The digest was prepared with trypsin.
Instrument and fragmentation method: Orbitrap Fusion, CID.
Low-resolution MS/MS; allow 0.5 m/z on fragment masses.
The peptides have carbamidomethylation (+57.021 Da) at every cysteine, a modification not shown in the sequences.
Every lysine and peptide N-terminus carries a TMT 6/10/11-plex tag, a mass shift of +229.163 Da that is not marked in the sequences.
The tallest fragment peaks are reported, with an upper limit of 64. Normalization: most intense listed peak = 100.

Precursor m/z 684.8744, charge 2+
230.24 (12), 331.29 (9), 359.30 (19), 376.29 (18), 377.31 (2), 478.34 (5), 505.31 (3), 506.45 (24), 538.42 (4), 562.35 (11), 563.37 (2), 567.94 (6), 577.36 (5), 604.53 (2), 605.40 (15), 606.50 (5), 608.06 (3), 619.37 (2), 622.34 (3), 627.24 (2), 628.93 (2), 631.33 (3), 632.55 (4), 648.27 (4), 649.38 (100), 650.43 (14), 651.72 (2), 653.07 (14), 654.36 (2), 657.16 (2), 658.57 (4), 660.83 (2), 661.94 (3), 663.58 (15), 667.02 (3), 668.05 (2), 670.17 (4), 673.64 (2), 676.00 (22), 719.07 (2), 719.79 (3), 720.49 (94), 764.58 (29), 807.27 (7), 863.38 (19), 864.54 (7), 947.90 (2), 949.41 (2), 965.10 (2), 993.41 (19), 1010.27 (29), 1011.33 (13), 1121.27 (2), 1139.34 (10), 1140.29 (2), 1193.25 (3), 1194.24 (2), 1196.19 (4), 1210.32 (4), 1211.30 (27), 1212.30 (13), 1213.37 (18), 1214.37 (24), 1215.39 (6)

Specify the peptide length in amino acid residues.
Number of residues: 8.

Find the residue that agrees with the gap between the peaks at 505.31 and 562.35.
Spacing 57.04 -> glycine (G), residue mass 57.02.

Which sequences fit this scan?
EFVDSGEK 0.99

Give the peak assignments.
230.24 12 ?
331.29 9 a1
359.30 19 b1
376.29 18 y1
377.31 2 y1+i
478.34 5 a2
505.31 3 y2
506.45 24 b2
538.42 4 ?
562.35 11 y3
563.37 2 y3+i
567.94 6 ?
577.36 5 a3
604.53 2 ?
605.40 15 b3
606.50 5 b3+i
608.06 3 ?
619.37 2 ?
622.34 3 ?
627.24 2 ?
628.93 2 ?
631.33 3 y4-18
632.55 4 ?
648.27 4 ?
649.38 100 y4
650.43 14 y4+i
651.72 2 ?
653.07 14 ?
654.36 2 ?
657.16 2 ?
658.57 4 ?
660.83 2 ?
661.94 3 ?
663.58 15 ?
667.02 3 ?
668.05 2 ?
670.17 4 ?
673.64 2 ?
676.00 22 precursor-18(2+)
719.07 2 ?
719.79 3 ?
720.49 94 b4
764.58 29 y5
807.27 7 b5
863.38 19 y6
864.54 7 ?
947.90 2 ?
949.41 2 ?
965.10 2 ?
993.41 19 b7
1010.27 29 y7
1011.33 13 y7+i
1121.27 2 ?
1139.34 10 ?
1140.29 2 ?
1193.25 3 ?
1194.24 2 ?
1196.19 4 ?
1210.32 4 ?
1211.30 27 ?
1212.30 13 ?
1213.37 18 ?
1214.37 24 ?
1215.39 6 ?

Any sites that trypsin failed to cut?
Count: 0.

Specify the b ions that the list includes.
b1, b2, b3, b4, b5 and b7.

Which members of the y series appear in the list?
y1, y2, y3, y4, y5, y6 and y7.

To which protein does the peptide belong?
Proto-oncogene Wnt-1 (WNT1, P04628), residues 183 to 190.